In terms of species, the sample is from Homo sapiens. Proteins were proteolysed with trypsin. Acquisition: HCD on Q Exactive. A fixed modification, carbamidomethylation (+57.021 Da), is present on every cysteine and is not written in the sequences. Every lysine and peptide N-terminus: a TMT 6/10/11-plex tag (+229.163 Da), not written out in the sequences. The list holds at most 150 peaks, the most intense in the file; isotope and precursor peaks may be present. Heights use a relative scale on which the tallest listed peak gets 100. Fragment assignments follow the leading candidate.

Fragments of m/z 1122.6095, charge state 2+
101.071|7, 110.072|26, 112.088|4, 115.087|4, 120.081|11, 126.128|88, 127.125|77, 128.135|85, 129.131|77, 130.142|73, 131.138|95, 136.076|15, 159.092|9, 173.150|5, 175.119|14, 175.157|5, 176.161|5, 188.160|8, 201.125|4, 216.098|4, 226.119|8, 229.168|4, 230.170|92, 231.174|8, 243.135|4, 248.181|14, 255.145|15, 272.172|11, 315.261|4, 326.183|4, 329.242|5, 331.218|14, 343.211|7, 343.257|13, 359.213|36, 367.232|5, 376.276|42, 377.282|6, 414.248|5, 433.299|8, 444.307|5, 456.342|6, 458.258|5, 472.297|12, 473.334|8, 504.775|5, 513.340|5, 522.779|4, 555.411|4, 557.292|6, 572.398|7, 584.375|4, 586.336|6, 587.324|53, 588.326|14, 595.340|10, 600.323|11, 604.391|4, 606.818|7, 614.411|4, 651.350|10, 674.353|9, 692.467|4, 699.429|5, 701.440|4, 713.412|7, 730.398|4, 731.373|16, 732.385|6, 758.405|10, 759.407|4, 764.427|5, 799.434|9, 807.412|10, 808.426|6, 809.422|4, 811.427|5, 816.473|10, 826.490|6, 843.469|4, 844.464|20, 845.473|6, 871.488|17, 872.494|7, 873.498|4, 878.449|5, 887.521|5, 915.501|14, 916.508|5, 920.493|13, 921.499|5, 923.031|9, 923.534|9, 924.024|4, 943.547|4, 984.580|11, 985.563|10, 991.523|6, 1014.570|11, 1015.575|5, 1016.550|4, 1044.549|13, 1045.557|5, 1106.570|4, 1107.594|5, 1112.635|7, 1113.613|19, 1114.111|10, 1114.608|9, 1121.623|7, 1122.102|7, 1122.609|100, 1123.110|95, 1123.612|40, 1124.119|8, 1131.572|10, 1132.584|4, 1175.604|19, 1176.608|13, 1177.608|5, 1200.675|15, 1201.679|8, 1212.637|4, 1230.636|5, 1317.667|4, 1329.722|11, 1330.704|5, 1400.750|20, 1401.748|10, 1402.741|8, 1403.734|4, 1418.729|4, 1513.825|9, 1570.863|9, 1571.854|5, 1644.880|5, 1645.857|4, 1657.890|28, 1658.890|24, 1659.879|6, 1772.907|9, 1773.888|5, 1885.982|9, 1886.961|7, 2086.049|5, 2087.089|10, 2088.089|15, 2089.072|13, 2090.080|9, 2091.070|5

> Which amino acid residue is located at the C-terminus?
R = arginine.

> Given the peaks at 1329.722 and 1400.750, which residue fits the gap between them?
gap=71.028; residue=alanine (A); residue mass=71.037

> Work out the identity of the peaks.
y1 +R (175.119) | y2 +P (272.172) | y3 +A (343.211) | y4 +A (414.248) | y5 +W (600.323) | y6 +I (713.412) | y7 +L (826.490) | y9 +ST (1014.570) | y11 +SV (1200.675) | y12 +E (1329.722) | y13 +A (1400.750) | y14 +L (1513.825) | y15 +G (1570.863) | y16 +S (1657.890) | y17 +D (1772.907) | y18 +L (1885.982) | b1 +E (359.213) | b2 +L (472.297) | b3 +D (587.324) | b4 +S (674.353) | b5 +G (731.373) | b6 +L (844.464) | b7 +A (915.501) | b8 +E (1044.549) | b9 +S (1131.572) | b10 +V (1230.636) | b11 +S (1317.667) | b12 +T (1418.729) | b14 +LI (1644.880) | y2-NH3 (255.145) | y3-NH3 (326.183) | y17-NH3++ (878.449) | b10-H2O (1212.637) | a1 (331.218) | a2 (444.307) | a8 (1016.550) | precursor-H2O++ (1113.613) | precursor++ (1122.609) | Imm-R-NH3 (112.088) | Imm-W (159.092) | cleaved tag (230.170) | reporter (126.128) | reporter (127.125) | reporter (128.135) | reporter (129.131) | reporter (130.142) | reporter (131.138) | cleaved tag isotope (231.174) | b3 isotope (588.326) | b6 isotope (845.473) | b7 isotope (916.508) | y9 isotope (1015.575) | b8 isotope (1045.557) | precursor-H2O++ isotope (1114.111) | precursor-H2O++ 2nd isotope (1114.608) | precursor++ isotope (1123.110) | precursor++ 2nd isotope (1123.612) | precursor++ 3rd isotope (1124.119) | b9 isotope (1132.584) | y11 isotope (1201.679) | y13 isotope (1401.748) | y13 2nd isotope (1402.741) | y13 3rd isotope (1403.734) | y15 isotope (1571.854) | y16 isotope (1658.890)

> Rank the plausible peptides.
ELDSGLAESVSTLIWAAPR
Chance of being right: 99%

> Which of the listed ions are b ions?
b1, b2, b3, b4, b5, b6, b7, b8, b9, b10, b11, b12 and b14.

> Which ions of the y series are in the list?
y1, y2, y3, y4, y5, y6, y7, y9, y11, y12, y13, y14, y15, y16, y17 and y18.

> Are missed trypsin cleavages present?
None present.

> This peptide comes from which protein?
IST1 homolog (IST1, P53990), residues 91 to 109.